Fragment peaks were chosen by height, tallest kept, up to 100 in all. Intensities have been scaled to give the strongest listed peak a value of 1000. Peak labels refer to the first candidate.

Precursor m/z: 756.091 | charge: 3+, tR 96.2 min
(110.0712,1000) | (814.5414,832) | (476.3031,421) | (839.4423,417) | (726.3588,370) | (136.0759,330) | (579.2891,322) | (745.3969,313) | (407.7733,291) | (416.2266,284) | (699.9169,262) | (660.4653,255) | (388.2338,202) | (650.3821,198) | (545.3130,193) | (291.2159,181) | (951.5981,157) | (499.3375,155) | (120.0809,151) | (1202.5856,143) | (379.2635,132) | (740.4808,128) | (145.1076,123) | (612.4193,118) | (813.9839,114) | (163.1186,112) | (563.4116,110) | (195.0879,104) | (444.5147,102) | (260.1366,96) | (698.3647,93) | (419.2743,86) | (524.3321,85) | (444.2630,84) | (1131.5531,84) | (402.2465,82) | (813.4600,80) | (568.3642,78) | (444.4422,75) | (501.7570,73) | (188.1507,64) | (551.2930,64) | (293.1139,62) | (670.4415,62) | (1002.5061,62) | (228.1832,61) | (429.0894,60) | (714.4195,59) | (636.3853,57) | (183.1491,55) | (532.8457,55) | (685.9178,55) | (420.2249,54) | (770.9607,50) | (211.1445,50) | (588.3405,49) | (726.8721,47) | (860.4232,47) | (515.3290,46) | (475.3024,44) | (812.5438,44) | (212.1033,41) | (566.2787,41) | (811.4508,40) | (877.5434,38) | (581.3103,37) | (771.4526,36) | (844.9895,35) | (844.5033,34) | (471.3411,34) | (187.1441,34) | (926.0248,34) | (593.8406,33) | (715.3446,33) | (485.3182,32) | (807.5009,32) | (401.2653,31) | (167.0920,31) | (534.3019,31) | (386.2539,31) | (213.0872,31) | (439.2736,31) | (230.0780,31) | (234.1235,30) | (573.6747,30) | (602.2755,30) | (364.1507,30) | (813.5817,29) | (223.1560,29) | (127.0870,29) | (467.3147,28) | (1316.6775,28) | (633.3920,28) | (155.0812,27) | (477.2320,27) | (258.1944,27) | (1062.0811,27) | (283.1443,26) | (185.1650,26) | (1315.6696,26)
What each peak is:
y(1) +K[+144.1021]: 291.2159
y(2) +K[+144.1021]: 563.4116
y(3) +P: 660.4653
y(4) 2+ +P: 379.2635
y(5) +G: 814.5414
y(5) 2+: 407.7733
y(6) +H: 951.5981
y(6) 2+: 476.3031
y(7) 2+ +L: 532.8457
y(8) 2+ +A: 568.3642
y(10) 2+ +YE: 714.4195
y(11) 2+ +L: 770.9607
y(13) 2+ +YF: 926.0248
b(1) +[+144.1021]-D: 260.1366
b(3) +GV: 416.2266
b(4) +Y: 579.2891
b(5) +F: 726.3588
b(6) +L: 839.4423
b(7) +Y: 1002.5061
b(8) +E: 1131.5531
b(9) +A: 1202.5856
b(10) +L: 1315.6696
b(11) 2+ +H: 726.8721
y(7)-NH3 2+: 524.3321
a(3): 388.2338
a(4): 551.2930
a(5): 698.3647
a(6): 811.4508
int. GP-CO: 127.0870
int. GP: 155.0812
int. HG-CO: 167.0920
int. HG: 195.0879
int. YE: 293.1139
int. YEA: 364.1507
int. PPK[+144.1021]: 467.3147
int. LYEA: 477.2320
H immonium: 110.0712
F immonium: 120.0809
Y immonium: 136.0759
intact tag: 145.1076
y(11) 2+ isotope: 771.4526
b(10) isotope: 1316.6775
Putative peptide: [+144.1021]-DGVYFLYEALHGPPK[+144.1021]K[+144.1021] (confidence 99%)
Backbone bonds with an ion: 14 of 15
Species: Homo sapiens
Precursor neutral mass: 2265.251 Da

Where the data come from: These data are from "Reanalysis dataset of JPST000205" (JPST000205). The biological material was derived from Homo sapiens. Quantitative proteomics comparing a metastatic clone of the colorectal cancer cell line HCT116 with its non-metastatic parent clone. Samples were iTRAQ 4-plex labelled (metastatic: 116/117. Sample details: strain: HCT116; material: cells; health: colorectal cancer; itraq mix: metastatic clone (116, 117) vs non-metastatic parent clone (114, 115). For digestion, trypsin was used. Acquisition was done on LTQ Orbitrap Velos.